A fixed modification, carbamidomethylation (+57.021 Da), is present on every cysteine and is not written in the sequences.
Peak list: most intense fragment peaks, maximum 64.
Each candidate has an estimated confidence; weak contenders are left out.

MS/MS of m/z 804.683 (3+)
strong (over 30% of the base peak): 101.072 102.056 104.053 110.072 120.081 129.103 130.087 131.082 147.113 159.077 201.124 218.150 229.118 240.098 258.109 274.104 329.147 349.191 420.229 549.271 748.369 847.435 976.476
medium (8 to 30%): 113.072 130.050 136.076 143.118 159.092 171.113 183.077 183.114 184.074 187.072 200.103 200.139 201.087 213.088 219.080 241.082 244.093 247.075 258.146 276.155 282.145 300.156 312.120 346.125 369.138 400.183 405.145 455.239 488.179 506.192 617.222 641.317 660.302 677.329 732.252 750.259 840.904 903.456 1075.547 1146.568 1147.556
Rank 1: SADMTEDMQQEAVEVAQEAMAK, probability 99%
Monoisotopic mass: 2411.0291 Da; Backbone bonds with an ion: 15 of 21; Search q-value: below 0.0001; From protein: Dynein light chain (NCU02610, V5IRH6); Position in protein: 24-45; Protein's organism: Neurospora crassa; Observed mass: 2411.027 Da; Residues the ladder does not order: S1-A2, E6-D7, M8-A12
Fragment annotation: 274.104 -> b3+; 748.369 -> y7+; 147.113 -> y1+; 129.103 -> y1-H2O+; 329.147 -> int(QEA); 104.053 -> M immonium; 102.056 -> E immonium; 159.077 -> b2+; 847.435 -> y8+; 131.082 -> a2+; 976.476 -> y9+; 420.229 -> y4+; 218.150 -> y2+; 349.191 -> y3+; 258.109 -> int(QE); 130.087 -> y1-NH3+; 201.124 -> y2-NH3+; 229.118 -> int(VE); 549.271 -> y5+; 240.098 -> int(QE-H2O); 101.072 -> Q immonium; 187.072 -> int(AD); 677.329 -> y6+; 143.118 -> int(AV-CO); 200.103 -> int(AQ); 1075.547 -> y10+; 346.125 -> int(TED); 171.113 -> int(AV); 219.080 -> int(DM-CO); 201.087 -> int(EA); 200.139 -> y2-H2O+; 400.183 -> int(AQEA); 617.222 -> b6-H2O+; 660.302 -> y6-NH3+; 405.145 -> b4+; 300.156 -> int(EAV); 750.259 -> b7+; 247.075 -> int(DM); 732.252 -> b7-H2O+; 506.192 -> b5+; 282.145 -> int(EAV-H2O); 488.179 -> b5-H2O+; 183.077 -> int(EA-H2O)

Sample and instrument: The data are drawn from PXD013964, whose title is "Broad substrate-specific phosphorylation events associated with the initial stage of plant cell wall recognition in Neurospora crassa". Sample species: Neurospora crassa. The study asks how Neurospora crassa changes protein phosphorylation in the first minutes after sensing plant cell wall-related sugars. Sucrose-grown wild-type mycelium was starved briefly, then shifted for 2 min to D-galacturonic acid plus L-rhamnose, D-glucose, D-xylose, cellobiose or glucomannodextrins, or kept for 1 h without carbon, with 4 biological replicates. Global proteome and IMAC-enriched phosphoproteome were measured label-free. Sample details: strain: FGSC 2489; genotype: wild type; medium: Vogel's salts, pre-grown on 2% sucrose; treatment: D-galacturonic acid + L-rhamnose; dose: 1 mM each; time: 2 minute. Cleaved with trypsin. Measurements were performed with Q Exactive as the instrument.